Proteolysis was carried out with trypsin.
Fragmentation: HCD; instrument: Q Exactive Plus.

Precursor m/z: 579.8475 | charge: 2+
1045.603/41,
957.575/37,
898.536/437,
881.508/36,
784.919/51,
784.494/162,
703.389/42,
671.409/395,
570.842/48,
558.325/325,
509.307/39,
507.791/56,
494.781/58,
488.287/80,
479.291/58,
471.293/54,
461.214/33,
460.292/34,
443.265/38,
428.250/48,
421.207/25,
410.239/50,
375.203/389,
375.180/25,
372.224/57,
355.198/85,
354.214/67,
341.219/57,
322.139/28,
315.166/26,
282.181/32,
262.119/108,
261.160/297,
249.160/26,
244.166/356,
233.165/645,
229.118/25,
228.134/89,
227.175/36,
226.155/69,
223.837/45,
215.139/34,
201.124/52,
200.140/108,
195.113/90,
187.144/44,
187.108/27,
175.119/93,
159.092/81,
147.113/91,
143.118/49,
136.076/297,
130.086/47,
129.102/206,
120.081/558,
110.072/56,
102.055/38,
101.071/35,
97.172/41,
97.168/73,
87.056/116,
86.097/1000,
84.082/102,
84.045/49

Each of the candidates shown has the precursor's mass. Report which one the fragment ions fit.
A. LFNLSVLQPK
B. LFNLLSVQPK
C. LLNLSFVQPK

B, LFNLLSVQPK.

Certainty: 0.99
Interpreted peaks:
84.045 immonium Q-NH3
84.082 immonium K-NH3
86.097 immonium L/I
87.056 immonium N
101.071 immonium Q
120.081 immonium F
129.102 y1-H2O
130.086 y1-NH3
147.113 y1
187.108 int. SV
200.140 int. NL-CO
201.124 int. LS
226.155 y2-H2O
227.175 int. LL
228.134 int. NL
233.165 a2
244.166 y2
261.160 b2
262.119 int. FN
315.166 int. SVQ
341.219 int. NLL
354.214 y3-H2O
355.198 y3-NH3
372.224 y3
375.203 b3
428.250 int. NLLS
460.292 a4
471.293 y4
488.287 b4
558.325 y5
570.842 prec-H2O^2+
671.409 y6
784.494 y7
881.508 y8-NH3
898.536 y8
1045.603 y9